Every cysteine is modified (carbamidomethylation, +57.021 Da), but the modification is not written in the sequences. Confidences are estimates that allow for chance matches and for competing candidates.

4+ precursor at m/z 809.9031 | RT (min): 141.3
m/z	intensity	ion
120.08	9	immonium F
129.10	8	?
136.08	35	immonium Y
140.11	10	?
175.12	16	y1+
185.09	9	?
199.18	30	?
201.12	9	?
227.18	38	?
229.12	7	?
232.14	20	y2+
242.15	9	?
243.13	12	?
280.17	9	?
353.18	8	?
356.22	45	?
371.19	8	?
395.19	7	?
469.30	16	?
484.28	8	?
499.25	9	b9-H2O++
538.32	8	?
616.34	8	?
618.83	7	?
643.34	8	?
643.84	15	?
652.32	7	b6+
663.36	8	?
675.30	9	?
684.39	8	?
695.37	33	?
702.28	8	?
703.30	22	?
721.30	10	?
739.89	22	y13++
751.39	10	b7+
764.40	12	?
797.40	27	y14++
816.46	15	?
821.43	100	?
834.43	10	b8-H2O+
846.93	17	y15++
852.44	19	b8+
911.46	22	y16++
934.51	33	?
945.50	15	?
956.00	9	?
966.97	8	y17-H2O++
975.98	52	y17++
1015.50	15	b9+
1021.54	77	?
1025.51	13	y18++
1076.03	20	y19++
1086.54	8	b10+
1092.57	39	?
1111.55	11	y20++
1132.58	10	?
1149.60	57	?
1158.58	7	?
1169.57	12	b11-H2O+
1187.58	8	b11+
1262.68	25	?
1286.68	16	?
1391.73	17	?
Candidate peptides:
1) SRGFGFVTYATVEEVDAAMNARPHK[Propionyl]VDGR: 0.35
Measured neutral mass: 3235.583 Da

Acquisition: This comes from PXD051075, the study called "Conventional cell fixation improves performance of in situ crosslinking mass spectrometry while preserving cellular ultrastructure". Species in the dataset: Escherichia coli and Homo sapiens. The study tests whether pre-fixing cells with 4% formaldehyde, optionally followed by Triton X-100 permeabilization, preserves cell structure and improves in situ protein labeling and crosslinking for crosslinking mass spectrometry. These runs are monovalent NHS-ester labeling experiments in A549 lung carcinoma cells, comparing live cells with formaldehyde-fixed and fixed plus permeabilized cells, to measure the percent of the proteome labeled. Sample conditions: strain: A549; material: cells; treatment: 4% formaldehyde fixation; dose: 1 mM labeling reagent; time: 30 min labeling; medium: Ham's F-12K with 10% FBS. Enzymatic digestion was performed using trypsin. Measured on Orbitrap Eclipse (HCD).